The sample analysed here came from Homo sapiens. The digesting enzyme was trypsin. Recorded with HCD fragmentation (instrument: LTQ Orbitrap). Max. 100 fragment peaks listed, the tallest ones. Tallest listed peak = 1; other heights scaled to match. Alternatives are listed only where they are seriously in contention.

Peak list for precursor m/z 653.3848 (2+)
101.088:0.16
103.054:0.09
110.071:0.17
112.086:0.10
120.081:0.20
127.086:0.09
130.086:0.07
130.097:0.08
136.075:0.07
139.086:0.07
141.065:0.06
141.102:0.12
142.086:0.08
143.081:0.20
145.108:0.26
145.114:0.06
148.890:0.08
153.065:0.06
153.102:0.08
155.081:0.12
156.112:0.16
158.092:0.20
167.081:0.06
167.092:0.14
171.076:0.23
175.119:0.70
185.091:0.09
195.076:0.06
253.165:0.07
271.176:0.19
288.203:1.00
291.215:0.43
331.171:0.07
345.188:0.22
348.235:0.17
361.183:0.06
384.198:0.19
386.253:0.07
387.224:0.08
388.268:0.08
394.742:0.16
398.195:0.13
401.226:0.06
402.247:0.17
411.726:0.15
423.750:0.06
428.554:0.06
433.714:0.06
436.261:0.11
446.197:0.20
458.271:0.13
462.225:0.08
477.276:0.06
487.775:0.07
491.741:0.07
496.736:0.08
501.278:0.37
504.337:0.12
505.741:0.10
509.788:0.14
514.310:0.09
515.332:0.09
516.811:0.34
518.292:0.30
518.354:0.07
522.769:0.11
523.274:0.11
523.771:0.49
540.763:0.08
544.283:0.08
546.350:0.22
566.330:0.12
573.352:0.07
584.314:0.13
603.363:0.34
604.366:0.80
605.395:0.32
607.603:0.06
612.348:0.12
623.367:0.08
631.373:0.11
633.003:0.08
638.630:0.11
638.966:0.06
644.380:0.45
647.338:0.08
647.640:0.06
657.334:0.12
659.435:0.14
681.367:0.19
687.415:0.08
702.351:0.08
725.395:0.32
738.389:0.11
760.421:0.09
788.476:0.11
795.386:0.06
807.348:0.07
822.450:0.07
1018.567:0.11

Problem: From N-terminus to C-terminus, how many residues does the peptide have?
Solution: It contains 8 residues.

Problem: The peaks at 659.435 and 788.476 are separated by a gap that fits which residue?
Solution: Gap: 129.041 | Match: glutamate (E) | Residue mass: 129.043

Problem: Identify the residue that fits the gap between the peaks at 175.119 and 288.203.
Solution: The distance between the peaks is 113.084, which fits the residue mass of leucine or isoleucine (L/I), 113.084.

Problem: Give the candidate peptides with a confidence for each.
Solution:
1) (+144.10)-EK(+144.10)IETELR [0.95]

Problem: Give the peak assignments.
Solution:
imm. R-NH3	112.086
intact tag	145.108
y1-NH3	158.092
y1	175.119
y2-NH3	271.176
y2	288.203
b4 2+	394.742
b5-H2O 2+	436.261
b6-NH3 2+	501.278
b6 2+	509.788
internal-K(+144.10)IE	515.332
y7 2+	516.811
y4	518.292
a2	518.354
b2	546.350
b7 2+	566.330
parent-H2O 2+	644.380
y5	647.338
b3	659.435
y6	760.421
b4	788.476
b6	1018.567

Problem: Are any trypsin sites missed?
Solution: 1 missed: after K2.